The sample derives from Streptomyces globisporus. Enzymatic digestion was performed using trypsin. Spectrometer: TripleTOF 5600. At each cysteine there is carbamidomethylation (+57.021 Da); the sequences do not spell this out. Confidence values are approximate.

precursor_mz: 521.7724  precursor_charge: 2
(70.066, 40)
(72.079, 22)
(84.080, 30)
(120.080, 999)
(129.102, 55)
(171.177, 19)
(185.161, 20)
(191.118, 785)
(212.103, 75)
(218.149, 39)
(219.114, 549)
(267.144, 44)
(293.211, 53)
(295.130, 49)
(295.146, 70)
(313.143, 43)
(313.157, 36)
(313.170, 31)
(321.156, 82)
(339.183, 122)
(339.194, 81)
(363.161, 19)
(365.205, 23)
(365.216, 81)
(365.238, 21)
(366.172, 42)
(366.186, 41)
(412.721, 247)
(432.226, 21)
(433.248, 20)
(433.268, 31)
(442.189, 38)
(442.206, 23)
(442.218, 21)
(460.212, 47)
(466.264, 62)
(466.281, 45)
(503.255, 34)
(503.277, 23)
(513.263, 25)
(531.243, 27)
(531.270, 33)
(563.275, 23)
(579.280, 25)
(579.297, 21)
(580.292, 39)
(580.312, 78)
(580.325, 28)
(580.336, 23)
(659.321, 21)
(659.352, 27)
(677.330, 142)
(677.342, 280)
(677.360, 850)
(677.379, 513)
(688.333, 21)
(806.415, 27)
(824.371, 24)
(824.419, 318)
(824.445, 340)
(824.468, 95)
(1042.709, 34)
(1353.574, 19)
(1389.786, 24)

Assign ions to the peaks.
70.066 (P immonium) | 84.080 (K-NH3 immonium) | 120.080 (F immonium) | 129.102 (y1-H2O) | 191.118 (a2) | 212.103 (PN internal) | 218.149 (y2) | 219.114 (b2) | 339.183 (y6++) | 365.216 (y3) | 366.186 (b3) | 412.721 (y7++) | 466.264 (y4) | 513.263 (precursor-NH3++) | 563.275 (y5-NH3) | 580.312 (y5) | 659.352 (y6-H2O) | 677.360 (y6) | 806.415 (y7-H2O) | 824.419 (y7)

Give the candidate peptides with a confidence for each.
1. AFFPNTFAK (confidence 99%)

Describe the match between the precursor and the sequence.
The mass error is +1.8 ppm, as the calculated m/z is 521.7715.

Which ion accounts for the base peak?
The m/z 120.080 peak is F immonium, meaning the immonium ion of phenylalanine.

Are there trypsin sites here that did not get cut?
Zero.